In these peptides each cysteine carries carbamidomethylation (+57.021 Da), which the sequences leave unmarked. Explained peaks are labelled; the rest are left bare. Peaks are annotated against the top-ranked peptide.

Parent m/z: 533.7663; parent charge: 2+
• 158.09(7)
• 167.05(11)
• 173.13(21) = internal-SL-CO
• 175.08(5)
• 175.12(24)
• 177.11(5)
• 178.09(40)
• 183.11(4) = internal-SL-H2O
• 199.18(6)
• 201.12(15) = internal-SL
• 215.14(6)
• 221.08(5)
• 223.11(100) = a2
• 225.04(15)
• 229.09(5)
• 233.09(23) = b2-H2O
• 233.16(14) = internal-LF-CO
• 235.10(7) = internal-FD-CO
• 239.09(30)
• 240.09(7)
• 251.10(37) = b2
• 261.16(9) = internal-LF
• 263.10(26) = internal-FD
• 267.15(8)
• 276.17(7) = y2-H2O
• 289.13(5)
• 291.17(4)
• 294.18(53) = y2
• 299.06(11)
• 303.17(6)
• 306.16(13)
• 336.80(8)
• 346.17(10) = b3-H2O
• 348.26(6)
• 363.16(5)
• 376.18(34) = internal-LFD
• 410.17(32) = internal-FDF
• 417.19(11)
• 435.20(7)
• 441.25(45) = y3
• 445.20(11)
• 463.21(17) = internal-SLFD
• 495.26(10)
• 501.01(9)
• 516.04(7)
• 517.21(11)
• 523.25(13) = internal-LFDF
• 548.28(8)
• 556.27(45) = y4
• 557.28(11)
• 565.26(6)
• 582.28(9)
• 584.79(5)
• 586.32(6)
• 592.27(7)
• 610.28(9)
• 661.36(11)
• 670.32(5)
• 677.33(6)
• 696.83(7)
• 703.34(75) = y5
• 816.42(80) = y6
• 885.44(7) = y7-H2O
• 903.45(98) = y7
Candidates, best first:
#1 YSLFDFFK - 99%
Formula: C55H71N9O13
Theoretical neutral mass: 1065.5171 Da
Intensity explained: 67%
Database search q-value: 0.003
Observed mass: 1065.518 Da
Residues the ladder does not order: F7-K8

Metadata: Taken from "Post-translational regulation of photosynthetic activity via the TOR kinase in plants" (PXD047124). This one is from Nicotiana benthamiana. Sample conditions: material: leaf; treatment: AZD-8055 (TOR inhibitor); dose: 10 µM. enzyme=trypsin. The instrument in this experiment was Q Exactive; ions were fragmented by HCD.